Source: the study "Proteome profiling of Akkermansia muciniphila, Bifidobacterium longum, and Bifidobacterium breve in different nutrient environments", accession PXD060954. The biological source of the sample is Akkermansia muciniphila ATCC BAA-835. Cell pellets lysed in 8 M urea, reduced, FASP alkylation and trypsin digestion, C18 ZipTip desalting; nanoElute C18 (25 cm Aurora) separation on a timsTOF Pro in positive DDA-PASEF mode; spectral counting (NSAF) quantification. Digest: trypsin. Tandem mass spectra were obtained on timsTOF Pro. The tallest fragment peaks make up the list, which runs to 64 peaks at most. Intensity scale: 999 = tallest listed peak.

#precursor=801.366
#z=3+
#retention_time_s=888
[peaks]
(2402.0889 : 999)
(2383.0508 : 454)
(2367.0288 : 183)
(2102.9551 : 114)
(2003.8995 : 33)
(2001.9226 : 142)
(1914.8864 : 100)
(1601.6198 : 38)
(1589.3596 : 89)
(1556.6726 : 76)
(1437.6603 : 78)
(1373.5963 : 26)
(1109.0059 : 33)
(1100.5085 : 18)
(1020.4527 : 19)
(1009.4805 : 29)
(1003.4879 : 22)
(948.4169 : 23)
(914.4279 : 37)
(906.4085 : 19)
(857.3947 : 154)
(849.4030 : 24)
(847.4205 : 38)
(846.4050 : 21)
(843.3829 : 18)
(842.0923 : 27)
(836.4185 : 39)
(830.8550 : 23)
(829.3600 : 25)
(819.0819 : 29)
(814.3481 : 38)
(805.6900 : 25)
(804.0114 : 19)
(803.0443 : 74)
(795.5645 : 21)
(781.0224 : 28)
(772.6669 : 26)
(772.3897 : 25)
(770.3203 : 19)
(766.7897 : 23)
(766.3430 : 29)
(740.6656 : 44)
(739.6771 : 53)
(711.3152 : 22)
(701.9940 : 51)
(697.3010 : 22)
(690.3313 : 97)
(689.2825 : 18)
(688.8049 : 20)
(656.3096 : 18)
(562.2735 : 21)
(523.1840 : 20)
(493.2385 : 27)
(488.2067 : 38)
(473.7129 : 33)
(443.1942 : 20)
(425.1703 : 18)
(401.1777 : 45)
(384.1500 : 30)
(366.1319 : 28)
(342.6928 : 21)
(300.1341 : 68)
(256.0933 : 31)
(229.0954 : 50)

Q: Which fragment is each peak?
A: 562.2735 -> y5, 690.3313 -> y6 +Q, 1009.4805 -> y9 +YGV, 1437.6603 -> y12 +QHY, 857.3947 -> y14 2+ +LY, 914.4279 -> y15 2+ +N, 1914.8864 -> y16 +S, 2001.9226 -> y17 +S, 2102.9551 -> y18 +T, 1109.0059 -> y19 2+ +N, 739.6771 -> y19 3+, 401.1777 -> b4, 488.2067 -> b5 +S, 689.2825 -> b7 +SN, 697.3010 -> b12 2+, 1556.6726 -> b13 +Y, 384.1500 -> b4-NH3, 770.3203 -> b13-NH3 2+, 2402.0889 -> precursor

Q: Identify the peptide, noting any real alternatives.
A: ANNTSSNLYQHYYGVQAAMNR
Confidence in the match: secure